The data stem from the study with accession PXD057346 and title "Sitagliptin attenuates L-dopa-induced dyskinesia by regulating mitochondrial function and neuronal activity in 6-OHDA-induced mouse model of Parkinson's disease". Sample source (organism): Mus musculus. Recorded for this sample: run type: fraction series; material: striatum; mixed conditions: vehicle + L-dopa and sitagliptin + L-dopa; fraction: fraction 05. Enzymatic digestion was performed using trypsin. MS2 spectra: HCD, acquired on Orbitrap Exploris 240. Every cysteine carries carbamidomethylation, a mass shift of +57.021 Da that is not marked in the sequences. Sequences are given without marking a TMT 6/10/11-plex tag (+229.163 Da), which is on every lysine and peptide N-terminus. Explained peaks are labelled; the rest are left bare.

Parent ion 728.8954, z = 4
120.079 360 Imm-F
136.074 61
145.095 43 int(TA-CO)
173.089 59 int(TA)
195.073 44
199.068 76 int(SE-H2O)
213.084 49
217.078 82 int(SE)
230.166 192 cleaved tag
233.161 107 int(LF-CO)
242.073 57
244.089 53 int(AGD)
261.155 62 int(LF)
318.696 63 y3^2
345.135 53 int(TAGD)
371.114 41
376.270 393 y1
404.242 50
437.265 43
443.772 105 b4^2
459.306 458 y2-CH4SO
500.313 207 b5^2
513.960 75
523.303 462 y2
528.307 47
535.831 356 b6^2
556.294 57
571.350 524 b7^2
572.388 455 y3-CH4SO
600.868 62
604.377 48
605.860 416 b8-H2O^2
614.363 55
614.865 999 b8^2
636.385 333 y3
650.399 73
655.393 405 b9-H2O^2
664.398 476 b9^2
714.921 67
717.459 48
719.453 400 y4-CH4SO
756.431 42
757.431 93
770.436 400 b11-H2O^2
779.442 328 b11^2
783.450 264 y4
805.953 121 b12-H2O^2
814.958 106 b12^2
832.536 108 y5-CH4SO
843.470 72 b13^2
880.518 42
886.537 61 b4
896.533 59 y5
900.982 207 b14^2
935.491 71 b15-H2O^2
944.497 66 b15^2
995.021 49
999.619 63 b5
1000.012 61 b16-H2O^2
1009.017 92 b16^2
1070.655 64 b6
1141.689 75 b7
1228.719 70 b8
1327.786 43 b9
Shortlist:
1) KNGQLAASVETAGDSELFLM[Oxidation]K (0.99)
Modified residues: oxidation on M20
Formula: C119[13C]12H217N28[15N]3O40S
Calculated monoisotopic mass: 2911.5933 Da
Cleavages seen: 16 of 20
Protein's organism: Mus musculus